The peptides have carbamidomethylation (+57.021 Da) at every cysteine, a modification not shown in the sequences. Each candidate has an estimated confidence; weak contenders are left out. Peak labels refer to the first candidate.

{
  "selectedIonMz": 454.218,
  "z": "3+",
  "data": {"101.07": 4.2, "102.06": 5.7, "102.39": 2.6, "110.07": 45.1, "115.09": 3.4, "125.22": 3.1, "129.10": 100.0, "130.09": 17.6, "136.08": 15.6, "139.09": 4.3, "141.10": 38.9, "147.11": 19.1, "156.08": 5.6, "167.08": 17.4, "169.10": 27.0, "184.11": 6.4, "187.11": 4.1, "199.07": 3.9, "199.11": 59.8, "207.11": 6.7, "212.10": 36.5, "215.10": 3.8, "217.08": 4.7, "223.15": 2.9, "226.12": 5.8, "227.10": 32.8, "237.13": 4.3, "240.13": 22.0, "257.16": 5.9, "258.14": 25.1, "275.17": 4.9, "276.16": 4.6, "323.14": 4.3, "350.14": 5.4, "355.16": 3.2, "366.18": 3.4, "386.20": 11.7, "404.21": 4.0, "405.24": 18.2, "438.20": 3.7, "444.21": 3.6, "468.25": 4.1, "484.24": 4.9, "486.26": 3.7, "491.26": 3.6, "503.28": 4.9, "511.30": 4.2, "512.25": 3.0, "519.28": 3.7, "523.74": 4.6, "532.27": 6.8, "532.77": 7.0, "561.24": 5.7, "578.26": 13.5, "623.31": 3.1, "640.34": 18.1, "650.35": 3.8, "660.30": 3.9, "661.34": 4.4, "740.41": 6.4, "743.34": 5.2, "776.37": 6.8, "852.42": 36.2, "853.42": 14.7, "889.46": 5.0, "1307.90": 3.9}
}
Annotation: 147.11 (y1 +K), 275.17 (y2 +Q), 404.21 (y3 +E), 503.28 (y4 +V), 640.34 (y5 +H), 852.42 (y7 +PD), 532.27 (y9 2+ +PN), 169.10 (b2 +AP), 129.10 (y1-H2O), 130.09 (y1-NH3), 257.16 (y2-H2O), 258.14 (y2-NH3), 386.20 (y3-H2O), 486.26 (y4-NH3), 623.31 (y5-NH3), 523.74 (y9-NH3 2+), 141.10 (a2), 350.14 (internal PDH), 366.18 (internal HVE), 438.20 (internal PEPN), 561.24 (internal PNPDH), 578.26 (internal PDHVE), 101.07 (immonium Q), 102.06 (immonium E), 110.07 (immonium H), 532.77 (y9 2+ iso1)
Proposed sequence: APEPNPDHVEQK
Match confidence: good
Other candidates: none in contention
Chemical formula: C58H89N17O21; Theoretical neutral mass: 1359.6419 Da; Matched intensity: 54%; Cleavages seen: 8 of 11; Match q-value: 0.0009; Protein: Cell division control protein Cdc48 (NCU00018, U9W4Q2); Taxon: Neurospora crassa; Residues whose order the peaks leave open: A1-P2, P4-N5, P6-D7

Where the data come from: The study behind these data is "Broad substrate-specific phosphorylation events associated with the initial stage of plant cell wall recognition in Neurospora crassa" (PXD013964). organism=Neurospora crassa. Recorded for this sample: strain: FGSC 2489; genotype: wild type; medium: Vogel's salts, pre-grown on 2% sucrose; treatment: D-xylose; dose: 2 mM; time: 2 minute. Digestion enzyme: trypsin. MS/MS acquired on Q Exactive.